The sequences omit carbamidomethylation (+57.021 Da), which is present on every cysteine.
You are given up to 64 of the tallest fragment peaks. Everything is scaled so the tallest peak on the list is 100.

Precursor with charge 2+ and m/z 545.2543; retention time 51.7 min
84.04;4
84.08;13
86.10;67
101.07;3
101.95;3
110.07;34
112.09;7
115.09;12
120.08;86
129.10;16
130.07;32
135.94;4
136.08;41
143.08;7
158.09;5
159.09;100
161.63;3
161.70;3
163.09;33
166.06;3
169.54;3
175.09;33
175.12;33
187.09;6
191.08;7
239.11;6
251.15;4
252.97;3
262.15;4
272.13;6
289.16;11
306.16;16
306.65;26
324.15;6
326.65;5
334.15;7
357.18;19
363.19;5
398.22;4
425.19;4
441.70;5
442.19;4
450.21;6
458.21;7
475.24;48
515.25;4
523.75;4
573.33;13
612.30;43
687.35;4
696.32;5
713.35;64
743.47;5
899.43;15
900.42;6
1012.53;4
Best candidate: [+43.0058]-FWTHWNR (99%)
Modified residues: carbamylation on the N-terminus; Elemental formula: C52H64N16O11; Calculated monoisotopic mass: 1088.4940 Da; Precursor error: -0.0 ppm; Bond coverage: 6 of 6; Organism: Homo sapiens; Residues whose order the peaks leave open: none
Ion assignments:
159.09 imm. W
120.08 imm. F
713.35 y5
475.24 y3
612.30 y4
110.07 imm. H
175.12 y1
163.09 a1
306.65 y4^2
357.18 y5^2
899.43 y6
289.16 y2
191.08 b1
458.21 y3-NH3
112.09 imm. R-NH3
324.15 HW internal
239.11 TH internal
272.13 y2-NH3
441.70 y6-NH3^2
696.32 y5-NH3
158.09 y1-NH3
425.19 WTH internal

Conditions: Organism of origin: Homo sapiens. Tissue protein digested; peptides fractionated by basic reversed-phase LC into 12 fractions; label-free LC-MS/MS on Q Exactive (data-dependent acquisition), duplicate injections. Digestion enzyme: trypsin. The peptide ions were fragmented by HCD.